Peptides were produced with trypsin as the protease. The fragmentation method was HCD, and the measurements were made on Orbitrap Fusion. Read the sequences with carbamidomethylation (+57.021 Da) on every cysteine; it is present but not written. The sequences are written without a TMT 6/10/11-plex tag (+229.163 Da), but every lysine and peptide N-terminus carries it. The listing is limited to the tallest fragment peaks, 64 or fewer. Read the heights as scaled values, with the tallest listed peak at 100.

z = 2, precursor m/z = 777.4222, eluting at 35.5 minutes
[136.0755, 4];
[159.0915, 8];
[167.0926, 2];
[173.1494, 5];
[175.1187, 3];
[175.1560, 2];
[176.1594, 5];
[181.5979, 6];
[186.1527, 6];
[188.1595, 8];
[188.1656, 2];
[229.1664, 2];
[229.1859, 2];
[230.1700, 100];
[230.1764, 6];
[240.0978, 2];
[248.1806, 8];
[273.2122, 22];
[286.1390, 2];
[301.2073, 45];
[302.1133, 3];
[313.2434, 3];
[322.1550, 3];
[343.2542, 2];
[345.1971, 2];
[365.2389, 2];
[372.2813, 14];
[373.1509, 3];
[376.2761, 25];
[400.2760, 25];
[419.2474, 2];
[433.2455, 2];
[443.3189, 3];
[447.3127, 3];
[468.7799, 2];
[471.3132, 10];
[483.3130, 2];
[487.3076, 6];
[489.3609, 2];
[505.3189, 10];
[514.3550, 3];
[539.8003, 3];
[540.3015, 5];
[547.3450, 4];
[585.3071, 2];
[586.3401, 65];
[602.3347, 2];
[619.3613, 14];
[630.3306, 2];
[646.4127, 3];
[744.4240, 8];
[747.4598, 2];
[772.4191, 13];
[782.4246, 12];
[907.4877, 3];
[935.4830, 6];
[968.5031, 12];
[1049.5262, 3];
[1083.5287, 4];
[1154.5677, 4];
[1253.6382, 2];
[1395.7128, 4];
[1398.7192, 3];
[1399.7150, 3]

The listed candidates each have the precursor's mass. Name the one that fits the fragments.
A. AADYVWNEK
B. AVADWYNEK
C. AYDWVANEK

B. In terms of matched b and y ions, the counts are 7 for A, 15 for B and 7 for C.

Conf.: 99%
Explained peaks: 230.17: whole tag; 586.34: b4+; 301.21: b1+; 400.28: b2+; 376.28: y1+; 273.21: a1+; 372.28: a2+; 619.36: y3+; 772.42: b5+; 782.42: y4+; 968.50: y5+; 471.31: b3+; 505.32: y2+; 744.42: a5+; 159.09: imm. W; 935.48: b6+; 487.31: y2-H2O+; 1083.53: y6+; 1154.57: y7+; 136.08: imm. Y; 907.49: a6+; 302.11: internal DW; 373.15: internal ADW; 1049.53: b7+; 443.32: a3+; 1253.64: y8+; 286.14: internal VAD; 602.33: y3-NH3+